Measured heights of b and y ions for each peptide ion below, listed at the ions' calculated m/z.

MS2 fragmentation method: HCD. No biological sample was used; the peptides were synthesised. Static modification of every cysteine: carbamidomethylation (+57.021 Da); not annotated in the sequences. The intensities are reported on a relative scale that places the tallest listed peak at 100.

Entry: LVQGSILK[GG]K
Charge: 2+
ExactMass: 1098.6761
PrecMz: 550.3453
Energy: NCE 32
m_z: [147.113,213.160,341.218,389.251,398.240,444.269,485.272,493.803,502.335,615.419,702.451,759.472,887.531,986.599]
rel_int: [11,38,8,47,3,11,2,6,44,13,24,100,68,11]
annotation: ["y1","b2","b3","y2","b4","y7^2","b5","y8^2","y3","y4","y5","y6","y7","y8"]

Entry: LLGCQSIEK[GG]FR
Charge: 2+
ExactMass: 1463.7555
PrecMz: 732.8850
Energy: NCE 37
m_z: [175.119,227.175,284.197,322.187,444.228,564.325,572.286,659.318,676.343,693.368,806.452,893.484,1021.543,1181.573,1238.595,1351.679]
rel_int: [48,28,11,25,2,36,4,3,6,66,46,100,50,16,80,6]
annotation: ["y1","b2","b3","y2","b4","y3","b5","b6","y10^2","y4","y5","y6","y7","y8","y9","y10"]

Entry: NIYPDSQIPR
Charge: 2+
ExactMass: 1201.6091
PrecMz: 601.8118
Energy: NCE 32
m_z: [228.134,272.172,385.256,391.198,406.717,488.250,600.346,715.373,812.426,975.489]
rel_int: [31,6,3,11,23,11,27,11,100,49]
annotation: ["b2","y2","y3","b3","y7^2","b4","y5","y6","y7","y8"]

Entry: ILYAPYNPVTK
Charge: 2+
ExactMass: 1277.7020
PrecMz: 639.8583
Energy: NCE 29
m_z: [147.113,227.175,248.160,390.239,409.724,444.282,461.276,558.329,721.392,818.441,889.478,1052.541,1165.625]
rel_int: [1,48,3,23,39,21,5,8,5,100,36,62,6]
annotation: ["y1","b2","y2","b3","y7^2","y4","b4","b5","b6","y7","y8","y9","y10"]

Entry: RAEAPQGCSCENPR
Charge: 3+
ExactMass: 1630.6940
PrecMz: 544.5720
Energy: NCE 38
m_z: [175.119,228.146,263.143,272.172,327.172,338.148,355.683,357.188,386.215,428.225,461.679,515.257,525.278,653.337,675.288,710.358,762.320,870.389,922.351,957.421,979.372,1107.431]
rel_int: [5,1,6,20,4,2,6,20,14,100,1,18,6,17,22,17,45,4,11,1,30,3]
annotation: ["y1","b2","b5^2","y2","b6^2","y5^2","b7^2","b3","y3","b4","y7^2","y4","b5","b6","y5","b7","y6","b8","y7","b9","y8","y9"]

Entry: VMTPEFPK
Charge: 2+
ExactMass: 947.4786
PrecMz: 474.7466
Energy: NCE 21
m_z: [231.116,244.166,309.168,332.164,359.692,391.234,425.212,520.277,617.329,718.377,849.417]
rel_int: [38,4,3,15,13,3,2,2,47,100,16]
annotation: ["b2","y2","y5^2","b3","y6^2","y3","y7^2","y4","y5","y6","y7"]

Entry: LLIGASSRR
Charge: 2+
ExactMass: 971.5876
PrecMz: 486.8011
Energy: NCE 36
m_z: [175.119,227.175,288.664,317.175,331.220,373.717,418.252,430.259,505.284,576.321,633.343,746.427,798.483,859.511]
rel_int: [91,100,2,16,2,93,3,57,12,8,77,52,12,6]
annotation: ["y1","b2","y5^2","y6^2","y2","y7^2","y3","y8^2","y4","y5","y6","y7","b8","y8"]

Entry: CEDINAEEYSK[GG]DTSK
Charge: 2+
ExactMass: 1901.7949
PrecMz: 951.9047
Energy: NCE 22
m_z: [234.145,290.081,335.193,405.107,450.219,518.192,632.234,692.357,703.272,779.389,807.368,832.314,942.453,961.357,1071.495,1200.538,1271.575,1385.618,1568.617]
rel_int: [9,19,25,71,25,69,35,18,41,43,33,25,57,19,45,72,54,100,12]
annotation: ["y2","b2","y3","b3","y4","b4","b5","y5","b6","y6","y13^2","b7","y7","b8","y8","y9","y10","y11","b12"]

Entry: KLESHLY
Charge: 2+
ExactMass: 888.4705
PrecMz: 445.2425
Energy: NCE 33
m_z: [182.081,242.186,295.165,298.164,354.706,371.229,432.224,458.261,519.256,595.320,648.299,708.404,761.383]
rel_int: [41,4,24,27,5,3,25,5,21,100,25,7,40]
annotation: ["y1","b2","y2","b5^2","b6^2","b3","y3","b4","y4","b5","y5","b6","y6"]